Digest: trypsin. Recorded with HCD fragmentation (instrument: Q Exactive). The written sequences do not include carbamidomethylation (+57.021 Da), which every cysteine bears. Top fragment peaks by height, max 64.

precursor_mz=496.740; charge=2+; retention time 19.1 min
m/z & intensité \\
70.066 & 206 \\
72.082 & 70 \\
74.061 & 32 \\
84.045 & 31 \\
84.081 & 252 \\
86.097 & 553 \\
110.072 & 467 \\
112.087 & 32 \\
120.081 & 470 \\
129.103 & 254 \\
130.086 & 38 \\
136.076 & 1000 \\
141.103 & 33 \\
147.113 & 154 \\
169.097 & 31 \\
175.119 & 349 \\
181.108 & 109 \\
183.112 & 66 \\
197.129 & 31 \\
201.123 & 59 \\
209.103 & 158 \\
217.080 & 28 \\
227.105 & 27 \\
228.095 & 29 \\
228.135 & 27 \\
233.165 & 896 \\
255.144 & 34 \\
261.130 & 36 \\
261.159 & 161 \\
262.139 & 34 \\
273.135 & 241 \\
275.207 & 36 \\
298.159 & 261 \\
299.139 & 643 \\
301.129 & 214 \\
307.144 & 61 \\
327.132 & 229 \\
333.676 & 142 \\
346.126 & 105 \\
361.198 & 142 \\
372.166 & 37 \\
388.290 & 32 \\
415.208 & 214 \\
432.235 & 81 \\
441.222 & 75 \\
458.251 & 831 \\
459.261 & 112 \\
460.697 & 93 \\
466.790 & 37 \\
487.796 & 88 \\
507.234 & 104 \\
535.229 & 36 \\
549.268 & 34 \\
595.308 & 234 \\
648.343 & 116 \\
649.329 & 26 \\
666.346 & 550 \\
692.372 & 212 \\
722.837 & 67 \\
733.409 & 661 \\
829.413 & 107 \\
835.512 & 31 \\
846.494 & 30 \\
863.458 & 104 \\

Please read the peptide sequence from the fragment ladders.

The precursor at m/z 496.740, charge 2+, has a neutral mass of 991.465 Da.

y series (read from the C-terminus; start 19.018, water plus a proton):
y1 175.119: +156.101 = R
y2 361.198: +186.079 = W
y3 458.251: +97.053 = P
y4 595.308: +137.057 = H
y5 666.346: +71.038 = A
y6 829.413: +163.067 = Y
Intact peptide (MH+) less the final y ion: 163.06 = Y

The b ladder begins at 1.007 (a proton) and is read from the N-terminus:
b2 327.132: +326.125 = a gap consistent with Y + Y
b4 535.229: +208.097 = possibly A + H (order not shown)
Remaining mass between the last b ion and MH+ - H2O: 439.23 = an unresolved gap

The assignment is YYAHPWR, and calculation gives its mass as 991.466 Da.

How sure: near certain
Ions assigned:
immonium Y	136.076
y(3)	458.251
a(2)	299.139
y(5)	666.346
immonium H	110.072
y(1)	175.119
y(4)++	298.159
y(4)	595.308
b(2)	327.132
y(6)++	415.208
immonium P	70.066
int. AH	209.103
y(5)++	333.676
y(2)	361.198
int. AH-CO	181.108
y(6)	829.413
a(4)	507.234
y(3)-NH3	441.222
int. YAH	372.166
b(4)	535.229
immonium R-NH3	112.087